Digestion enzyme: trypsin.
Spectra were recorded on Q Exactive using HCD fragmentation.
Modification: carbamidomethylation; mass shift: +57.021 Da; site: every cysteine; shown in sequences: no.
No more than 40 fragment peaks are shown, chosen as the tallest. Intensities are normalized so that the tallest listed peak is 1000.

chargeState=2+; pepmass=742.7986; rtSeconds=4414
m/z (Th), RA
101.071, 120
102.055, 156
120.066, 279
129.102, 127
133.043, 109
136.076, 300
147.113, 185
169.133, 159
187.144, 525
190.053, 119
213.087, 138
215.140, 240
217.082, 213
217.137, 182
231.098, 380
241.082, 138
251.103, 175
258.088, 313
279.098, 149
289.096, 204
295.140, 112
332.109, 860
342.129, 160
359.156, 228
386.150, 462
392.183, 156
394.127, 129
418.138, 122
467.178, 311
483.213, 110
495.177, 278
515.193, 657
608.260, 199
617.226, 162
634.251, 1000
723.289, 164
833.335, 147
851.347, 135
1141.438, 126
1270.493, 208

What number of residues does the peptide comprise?
It has 12 residues.

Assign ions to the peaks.
imm Q (101.071), y1-H2O (102.055), y1 (120.066), imm C(cam) (133.043), imm Y (136.076), b2 (217.082), y2-H2O (231.098), DY-CO internal (251.103), DY internal (279.098), CQ internal (289.096), b3 (332.109), y3-H2O (359.156), QPC internal (386.150), DYL internal (392.183), DDY internal (394.127), CQE internal (418.138), a4 (467.178), b4 (495.177), PCQE internal (515.193), b5 (608.260), y5-NH3 (617.226), y5 (634.251), b6 (723.289), b7-H2O (833.335), b7 (851.347)

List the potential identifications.
TDDYLDQPCQET
Reliability: secure, 99%

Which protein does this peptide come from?
Rab GDP dissociation inhibitor (GDI1, A0A8V0XWE1, Gallus gallus), residues 194 to 205; it is shared, with other genes numbering 1.

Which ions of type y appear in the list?
y1 and y5.